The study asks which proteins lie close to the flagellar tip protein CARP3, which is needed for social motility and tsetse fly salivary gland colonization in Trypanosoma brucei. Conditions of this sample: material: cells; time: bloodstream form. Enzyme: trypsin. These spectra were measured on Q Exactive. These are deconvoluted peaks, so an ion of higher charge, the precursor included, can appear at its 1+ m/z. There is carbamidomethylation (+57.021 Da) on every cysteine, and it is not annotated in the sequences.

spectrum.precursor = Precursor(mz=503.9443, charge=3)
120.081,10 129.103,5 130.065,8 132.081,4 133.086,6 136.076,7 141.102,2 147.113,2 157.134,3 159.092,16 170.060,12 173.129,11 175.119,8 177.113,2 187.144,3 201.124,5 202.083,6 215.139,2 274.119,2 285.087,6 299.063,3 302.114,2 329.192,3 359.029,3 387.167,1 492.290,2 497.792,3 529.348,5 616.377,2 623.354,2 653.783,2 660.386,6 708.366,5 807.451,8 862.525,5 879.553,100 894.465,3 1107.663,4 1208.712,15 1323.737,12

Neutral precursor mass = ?
1508.811 Da, the result of (m/z minus 1.00728) times 3.

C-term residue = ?
Arginine [R].

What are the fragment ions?
y1 +R = 175.119, y3 +PG = 329.192, y8 = 879.553, y9++ +D = 497.792, y10 +L = 1107.663, y11 +T = 1208.712, y12 +D = 1323.737, b2 +WD = 302.114, y8-NH3 = 862.525, a2 = 274.119, internal TL-CO = 187.144, internal TL = 215.139, imm. W = 159.092

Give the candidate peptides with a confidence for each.
WDTLDPAILRPGR (99%)

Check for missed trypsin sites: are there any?
None were missed.

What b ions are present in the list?
b2.